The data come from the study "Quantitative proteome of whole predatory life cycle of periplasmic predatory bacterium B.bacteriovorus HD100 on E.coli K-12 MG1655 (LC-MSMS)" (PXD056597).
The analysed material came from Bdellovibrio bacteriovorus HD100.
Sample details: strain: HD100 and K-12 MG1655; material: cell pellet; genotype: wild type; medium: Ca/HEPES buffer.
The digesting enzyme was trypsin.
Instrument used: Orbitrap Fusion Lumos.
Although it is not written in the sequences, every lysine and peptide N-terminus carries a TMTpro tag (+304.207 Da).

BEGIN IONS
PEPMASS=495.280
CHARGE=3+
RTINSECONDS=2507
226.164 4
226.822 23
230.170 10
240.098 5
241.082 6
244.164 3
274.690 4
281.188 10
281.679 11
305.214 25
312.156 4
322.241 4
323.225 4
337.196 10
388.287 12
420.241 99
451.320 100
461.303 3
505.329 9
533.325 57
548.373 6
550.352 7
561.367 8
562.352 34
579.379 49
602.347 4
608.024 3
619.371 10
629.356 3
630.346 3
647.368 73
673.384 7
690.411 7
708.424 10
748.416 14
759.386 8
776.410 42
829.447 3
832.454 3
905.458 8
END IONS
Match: DLNEEQK
Estimated probability: 99%
Formula: C51[13C]14H108N12[15N]4O22
Calculated monoisotopic mass: 1482.8175 Da
Matched intensity: 81%
Bond coverage: 6 of 6
From protein: Type I restriction enzyme endonuclease subunit (hsdR, Q6MH63)
Order not shown by the fragments: none
What each peak is: y1 = 451.32 | y1^2 = 226.16 | y2 = 579.38 | y3 = 708.42 | b1 = 420.24 | b2 = 533.33 | b3 = 647.37 | b4 = 776.41 | b5 = 905.46 | y2-H2O = 561.37 | y2-NH3 = 562.35 | y2-NH3^2 = 281.68 | y3-H2O = 690.41 | b3-H2O = 629.36 | b3-NH3 = 630.35 | b4-NH3 = 759.39 | a2 = 505.33 | a3 = 619.37 | a4 = 748.42 | tag ion = 305.21